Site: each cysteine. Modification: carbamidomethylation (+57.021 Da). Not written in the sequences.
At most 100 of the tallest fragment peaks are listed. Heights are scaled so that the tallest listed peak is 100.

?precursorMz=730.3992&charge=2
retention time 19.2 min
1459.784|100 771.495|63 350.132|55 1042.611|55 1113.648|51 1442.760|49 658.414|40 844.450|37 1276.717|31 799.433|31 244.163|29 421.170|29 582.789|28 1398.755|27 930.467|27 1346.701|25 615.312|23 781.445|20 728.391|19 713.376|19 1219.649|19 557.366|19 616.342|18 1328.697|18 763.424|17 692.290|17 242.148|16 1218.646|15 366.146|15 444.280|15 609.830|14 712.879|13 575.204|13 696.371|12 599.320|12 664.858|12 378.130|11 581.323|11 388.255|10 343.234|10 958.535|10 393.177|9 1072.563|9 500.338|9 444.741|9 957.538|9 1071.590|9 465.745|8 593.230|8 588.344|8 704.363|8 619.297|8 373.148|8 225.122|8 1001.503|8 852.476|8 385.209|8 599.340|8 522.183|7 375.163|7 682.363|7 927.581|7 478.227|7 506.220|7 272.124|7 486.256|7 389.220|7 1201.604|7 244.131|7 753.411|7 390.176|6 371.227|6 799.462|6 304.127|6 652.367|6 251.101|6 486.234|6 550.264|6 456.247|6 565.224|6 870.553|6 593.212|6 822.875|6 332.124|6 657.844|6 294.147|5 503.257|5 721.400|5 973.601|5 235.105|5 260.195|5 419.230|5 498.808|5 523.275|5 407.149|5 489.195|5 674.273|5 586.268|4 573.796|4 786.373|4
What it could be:
- LQFNLNNDIQLK 99%
PTMs: none
Calculated mass: 1458.7831 Da
Bonds covered: 7 of 11
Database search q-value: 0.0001
Residues the ladder does not order: N6-I9, L11-K12
Interpreted peaks:
| m/z | ion |
|---|---|
| 1459.784 | p |
| 844.450 | y(7) |
| 1346.701 | y(11) |
| 713.376 | y(6)-NH3 |
| 1219.649 | y(10) isotope |
| 616.342 | b(5) |
| 1328.697 | y(11)-H2O |
| 242.148 | b(2) |
| 1218.646 | y(10) |
| 609.830 | y(10)++ |
| 599.320 | b(5)-NH3 |
| 664.858 | y(11)-H2O++ |
| 388.255 | y(3) |
| 958.535 | y(8) isotope |
| 1072.563 | b(9) |
| 957.538 | y(8) |
| 1071.590 | y(9) |
| 225.122 | b(2)-NH3 |
| 599.340 | y(5)-NH3 |
| 389.220 | b(3) |
| 1201.604 | y(10)-NH3 |
| 371.227 | y(3)-NH3 |
| 486.234 | b(4)-NH3 |
| 503.257 | b(4) |
| 721.400 | p-H2O++ |
| 260.195 | y(2) |

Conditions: The sample derives from Saccharomyces cerevisiae. Sample conditions: strain: BY4741; material: isolated vacuoles; genotype: vps35 deletion; time: stationary phase. Digestion enzyme: trypsin. For these measurements the instrument was timsTOF Pro.